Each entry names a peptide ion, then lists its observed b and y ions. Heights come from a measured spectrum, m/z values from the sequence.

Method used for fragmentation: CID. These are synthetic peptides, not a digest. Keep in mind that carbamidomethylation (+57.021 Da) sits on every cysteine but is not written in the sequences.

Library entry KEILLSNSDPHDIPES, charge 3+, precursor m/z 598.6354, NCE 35
- [186.118] 0.1 b3++
- [235.092] 0.9 y2
- [258.145] 0.3 b2
- [299.202] 0.2 b5++
- [332.145] 12.3 y3
- [349.161] 0.1 y6++
- [371.229] 1.6 b3
- [397.688] 0.7 y7++
- [443.256] 2.1 b8++
- [445.229] 0.9 y4
- [455.201] 0.2 y8++
- [484.313] 2.1 b4
- [498.717] 1.0 y9++
- [500.769] 1.7 b9++
- [549.295] 1.3 b10++
- [555.739] 2.6 y10++
- [597.397] 0.5 b5
- [599.255] 0.1 y11++
- [617.825] 0.8 b11++
- [675.338] 3.9 b12++
- [684.429] 1.2 b6
- [697.315] 0.3 y6
- [712.339] 0.6 y13++
- [731.880] 53.4 b13++
- [780.407] 9.6 b14++
- [794.368] 2.0 y7
- [798.472] 1.3 b7
- [833.402] 3.4 y15++
- [844.928] 100.0 b15++
- [885.504] 0.8 b8
- [909.395] 0.8 y8
- [996.427] 0.4 y9
- [1000.531] 10.8 b9
- [1097.584] 0.1 b10
- [1310.586] 0.1 y12
- [1349.670] 0.1 b12
- [1462.754] 0.1 b13

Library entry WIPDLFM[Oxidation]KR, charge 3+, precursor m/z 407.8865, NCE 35
- [152.111] 0.1 y2++
- [175.119] 1.7 y1
- [299.163] 19.2 y4++
- [300.171] 13.8 b2
- [303.214] 0.7 y2
- [355.705] 13.3 y5++
- [397.223] 0.8 b3
- [450.249] 0.7 y3
- [461.744] 100.0 y7++
- [512.250] 1.2 b4
- [518.286] 9.1 y8++
- [524.270] 0.7 b8++
- [597.318] 5.9 y4
- [625.334] 0.2 b5
- [710.402] 0.2 y5
- [772.403] 0.1 b6
- [825.429] 0.1 y6
- [919.438] 0.1 b7
- [1035.566] 0.1 y8

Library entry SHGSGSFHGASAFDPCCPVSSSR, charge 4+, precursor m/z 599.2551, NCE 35
- [175.095] 1.0 y3++
- [175.119] 1.0 y1
- [185.079] 0.3 b4++
- [225.098] 0.4 b2
- [257.106] 0.2 b6++
- [262.151] 1.4 y2
- [266.449] 0.7 b8+++
- [268.145] 0.3 y5++
- [282.120] 0.3 b3
- [309.135] 0.2 b10+++
- [316.672] 17.2 y6++
- [338.146] 0.1 b11+++
- [349.183] 5.6 y3
- [369.152] 0.4 b4
- [396.687] 15.9 y7++
- [399.170] 1.6 b8++
- [410.848] 0.4 b13+++
- [426.173] 1.2 b5
- [436.215] 15.5 y4
- [463.199] 1.4 b10++
- [476.702] 1.7 y8++
- [481.541] 7.9 b15+++
- [513.205] 0.6 b6
- [525.229] 53.5 y9++
- [534.885] 24.9 b16+++
- [535.283] 24.9 y5
- [542.234] 5.9 b12++
- [578.916] 1.7 y16+++
- [582.742] 10.5 y10++
- [588.228] 26.2 b17+++
- [615.768] 7.9 b13++
- [627.938] 1.2 y17+++
- [632.336] 64.1 y6
- [653.602] 18.8 b19+++
- [656.276] 1.8 y11++
- [656.949] 0.7 y18+++
- [673.281] 100.0 b14++
- [675.956] 1.0 y19+++
- [682.612] 15.8 b20+++
- [691.795] 0.6 y12++
- [711.623] 1.6 b21+++
- [721.808] 7.5 b15++
- [723.974] 2.0 y21+++
- [735.311] 0.5 y13++
- [740.634] 1.1 b22+++
- [769.660] 1.6 y22+++
- [770.830] 1.3 y14++
- [792.367] 28.9 y7
- [797.333] 1.9 b8
- [799.340] 1.8 y15++
- [801.823] 29.6 b16++
- [854.354] 0.3 b9
- [867.870] 0.2 y16++
- [881.839] 37.0 b17++
- [925.391] 0.2 b10
- [930.365] 0.7 b18++
- [941.404] 0.4 y17++
- [952.398] 0.7 y8
- [979.899] 0.7 b19++
- [984.920] 0.7 y18++
- [1013.431] 0.4 y19++
- [1023.415] 0.2 b20++
- [1049.450] 1.5 y9
- [1066.931] 0.1 b21++
- [1085.458] 0.3 y21++
- [1345.556] 0.4 b14

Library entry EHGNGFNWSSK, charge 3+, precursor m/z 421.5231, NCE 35
- [134.058] 0.1 b2++
- [147.113] 2.1 y1
- [161.092] 0.1 y3++
- [162.569] 0.1 b3++
- [219.590] 0.2 b4++
- [234.145] 3.8 y2
- [248.101] 0.7 b5++
- [254.132] 8.3 y4++
- [267.109] 1.5 b2
- [311.153] 34.3 y5++
- [321.635] 54.7 b6++
- [324.130] 0.8 b3
- [378.657] 28.6 b7++
- [384.687] 6.8 y6++
- [413.198] 8.8 y7++
- [438.173] 1.6 b4
- [471.696] 16.9 b8++
- [495.195] 8.1 b5
- [498.730] 1.8 y9++
- [507.256] 47.8 y4
- [515.212] 4.9 b9++
- [558.728] 2.7 b10++
- [567.260] 7.2 y10++
- [621.299] 100.0 y5
- [642.263] 14.5 b6
- [756.306] 3.5 b7
- [768.367] 0.5 y6
- [825.389] 0.1 y7
- [939.432] 0.1 y8
- [942.385] 0.1 b8

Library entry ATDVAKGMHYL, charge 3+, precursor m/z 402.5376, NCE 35
- [132.102] 1.2 y1
- [173.092] 11.5 b2
- [282.136] 0.1 y4++
- [288.119] 1.7 b3
- [293.663] 3.1 b6++
- [295.165] 4.0 y2
- [310.647] 2.0 y5++
- [322.174] 0.2 b7++
- [374.694] 2.4 y6++
- [387.187] 2.2 b4
- [410.213] 4.2 y7++
- [432.224] 1.0 y3
- [456.224] 2.8 b9++
- [458.225] 0.4 b5
- [459.747] 13.6 y8++
- [517.260] 100.0 y9++
- [537.755] 8.1 b10++
- [567.784] 22.8 y10++
- [586.320] 3.1 b6
- [620.286] 2.8 y5
- [643.341] 0.1 b7
- [748.381] 0.5 y6
- [774.381] 0.1 b8
- [819.418] 0.7 y7
- [911.440] 0.1 b9

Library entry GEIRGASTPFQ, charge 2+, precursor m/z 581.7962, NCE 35
- [187.071] 0.2 b2
- [257.143] 0.1 b5++
- [294.145] 3.7 y2
- [300.155] 0.2 b3
- [336.177] 0.1 b7++
- [391.198] 80.0 y3
- [432.222] 0.1 y8++
- [435.227] 1.7 b9++
- [456.257] 5.2 b4
- [488.764] 3.0 y9++
- [492.245] 12.0 y4
- [508.762] 5.6 b10++
- [513.278] 1.8 b5
- [553.285] 0.2 y10++
- [579.277] 0.1 y5
- [584.315] 0.1 b6
- [650.314] 0.5 y6
- [671.347] 12.9 b7
- [707.336] 4.2 y7
- [772.395] 100.0 b8
- [863.437] 1.7 y8
- [869.448] 0.7 b9
- [976.521] 0.7 y9
- [1016.516] 30.9 b10

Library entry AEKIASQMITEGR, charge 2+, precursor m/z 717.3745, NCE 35
- [201.087] 0.2 b2
- [232.140] 8.1 y2
- [329.182] 5.4 b3
- [361.183] 5.1 y3
- [430.221] 2.4 b8++
- [442.266] 36.2 b4
- [461.227] 1.5 y8++
- [462.231] 20.6 y4
- [513.303] 19.3 b5
- [537.287] 1.4 b10++
- [553.287] 3.7 y10++
- [575.315] 12.7 y5
- [600.335] 6.4 b6
- [601.808] 2.5 b11++
- [617.335] 55.9 y11++
- [630.319] 2.4 b12++
- [681.856] 12.0 y12++
- [706.355] 20.2 y6
- [728.394] 3.6 b7
- [834.414] 13.8 y7
- [859.434] 5.2 b8
- [921.446] 50.7 y8
- [972.518] 14.5 b9
- [992.483] 100.0 y9
- [1073.566] 3.3 b10
- [1105.567] 44.7 y10
- [1202.609] 9.1 b11
- [1233.662] 2.3 y11
- [1259.630] 2.5 b12

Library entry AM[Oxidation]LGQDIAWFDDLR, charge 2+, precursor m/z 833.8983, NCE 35
- [288.203] 13.2 y2
- [332.164] 3.6 b3
- [389.185] 4.2 b4
- [403.230] 5.0 y3
- [461.725] 0.6 y7++
- [517.244] 6.7 b5
- [518.257] 20.8 y4
- [518.267] 20.8 y8++
- [632.271] 10.9 b6
- [665.325] 75.1 y5
- [668.320] 1.4 y11++
- [724.862] 31.0 y12++
- [745.355] 27.0 b7
- [798.380] 10.5 y13++
- [816.392] 31.0 b8
- [851.405] 77.1 y6
- [922.442] 100.0 y7
- [1002.471] 38.9 b9
- [1035.526] 24.8 y8
- [1149.540] 17.0 b10
- [1150.553] 33.1 y9
- [1264.567] 6.9 b11
- [1278.611] 11.1 y10
- [1335.633] 31.7 y11
- [1379.594] 11.8 b12
- [1448.717] 21.8 y12
- [1492.678] 6.2 b13

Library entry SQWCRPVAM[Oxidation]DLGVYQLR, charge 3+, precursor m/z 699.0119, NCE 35
- [216.098] 4.7 b2
- [288.203] 4.8 y2
- [402.177] 3.5 b3
- [408.185] 2.6 b6++
- [416.262] 3.3 y3
- [457.719] 1.7 b7++
- [482.267] 2.8 y8++
- [493.237] 2.2 b8++
- [555.784] 4.0 y9++
- [562.208] 7.6 b4
- [566.755] 7.0 b9++
- [579.325] 26.9 y4
- [591.303] 4.2 y10++
- [624.268] 14.1 b10++
- [640.837] 6.1 y11++
- [678.393] 15.7 y5
- [680.810] 41.6 b11++
- [689.363] 48.6 y12++
- [709.321] 4.5 b12++
- [718.309] 3.0 b5
- [735.415] 47.2 y6
- [758.855] 19.3 b13++
- [767.414] 9.8 y13++
- [840.387] 3.6 b14++
- [847.429] 26.7 y14++
- [848.499] 11.4 y7
- [914.430] 2.7 b7
- [940.469] 100.0 y15++
- [960.958] 2.1 b16++
- [963.526] 5.7 y8
- [985.467] 1.8 b8
- [1004.498] 0.7 y16++
- [1110.561] 1.5 y9
- [1181.598] 1.7 y10
- [1247.530] 1.2 b10
- [1360.614] 0.3 b11
- [1417.635] 0.4 b12

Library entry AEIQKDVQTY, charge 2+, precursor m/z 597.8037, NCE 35
- [182.081] 9.6 y1
- [201.087] 12.0 b2
- [283.129] 57.6 y2
- [285.666] 0.1 b5++
- [314.171] 13.7 b3
- [343.179] 2.6 b6++
- [377.193] 0.7 y6++
- [411.187] 19.8 y3
- [441.222] 0.5 y7++
- [442.230] 17.9 b4
- [456.743] 6.4 b8++
- [497.764] 57.3 y8++
- [507.267] 84.5 b9++
- [510.256] 2.8 y4
- [562.285] 1.1 y9++
- [570.325] 12.7 b5
- [625.283] 6.7 y5
- [685.352] 13.5 b6
- [753.378] 27.7 y6
- [784.420] 53.1 b7
- [881.436] 28.6 y7
- [912.479] 100.0 b8
- [994.520] 15.0 y8
- [1013.526] 18.8 b9

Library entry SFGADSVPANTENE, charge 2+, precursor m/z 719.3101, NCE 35
- [235.108] 0.1 b2
- [262.103] 1.0 y2
- [292.129] 0.3 b3
- [363.166] 0.6 b4
- [391.146] 1.3 y3
- [478.193] 2.1 b5
- [492.194] 2.4 y4
- [565.225] 0.9 b6
- [606.237] 2.5 y5
- [664.294] 49.1 b7
- [677.274] 0.9 y6
- [761.346] 0.8 b8
- [774.326] 100.0 y7
- [832.384] 2.7 b9
- [873.395] 1.7 y8
- [946.427] 3.3 b10
- [960.427] 1.2 y9
- [1047.474] 1.1 b11
- [1075.454] 1.1 y10
- [1146.491] 0.3 y11
- [1176.517] 2.8 b12
- [1203.512] 0.1 y12
- [1290.560] 1.0 b13
- [1350.581] 0.1 y13

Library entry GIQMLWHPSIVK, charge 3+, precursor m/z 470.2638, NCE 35
- [147.113] 0.2 y1
- [171.113] 12.3 b2
- [246.181] 0.2 y2
- [272.179] 0.5 y5++
- [299.171] 7.5 b3
- [340.708] 7.7 y6++
- [359.265] 1.1 y3
- [430.212] 2.3 b4
- [433.721] 23.5 b7++
- [433.748] 23.5 y7++
- [446.297] 0.5 y4
- [490.290] 13.1 y8++
- [543.296] 6.8 b5
- [543.350] 6.8 y5
- [555.810] 52.5 y9++
- [582.305] 0.3 b10++
- [619.839] 100.0 y10++
- [631.839] 0.9 b11++
- [680.409] 0.7 y6
- [729.375] 1.9 b6
- [866.434] 0.2 b7
- [866.488] 0.2 y7
- [979.572] 0.3 y8

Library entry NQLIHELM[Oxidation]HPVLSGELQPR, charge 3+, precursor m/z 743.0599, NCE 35
- [243.109] 15.6 b2
- [257.161] 0.9 y4++
- [272.172] 6.4 y2
- [303.672] 0.8 b5++
- [350.193] 0.9 y6++
- [356.193] 33.8 b3
- [368.193] 1.3 b6++
- [393.709] 1.5 y7++
- [400.230] 4.9 y3
- [450.251] 0.7 y8++
- [469.277] 7.4 b4
- [498.253] 3.8 b8++
- [513.314] 27.5 y4
- [548.311] 34.6 y10++
- [566.782] 19.6 b9++
- [606.336] 11.0 b5
- [615.308] 10.1 b10++
- [616.841] 13.9 y11++
- [642.357] 15.1 y5
- [664.843] 49.1 b11++
- [690.359] 10.2 y12++
- [699.378] 52.3 y6
- [735.378] 29.0 b6
- [764.901] 4.3 b13++
- [786.410] 61.7 y7
- [793.411] 2.7 b14++
- [811.422] 19.8 y14++
- [848.462] 31.8 b7
- [857.933] 19.9 b15++
- [879.951] 100.0 y15++
- [899.495] 70.1 y8
- [914.475] 9.0 b16++
- [936.493] 59.3 y16++
- [978.504] 16.9 b17++
- [993.035] 48.7 y17++
- [995.498] 23.1 b8
- [998.563] 16.3 y9
- [1027.030] 1.4 b18++
- [1095.616] 59.7 y10
- [1132.557] 39.0 b9
- [1232.675] 6.5 y11
- [1328.678] 0.7 b11
- [1379.710] 0.8 y12
- [1441.762] 0.2 b12
- [1492.794] 1.0 y13
- [1585.816] 0.2 b14
- [1714.858] 0.1 b15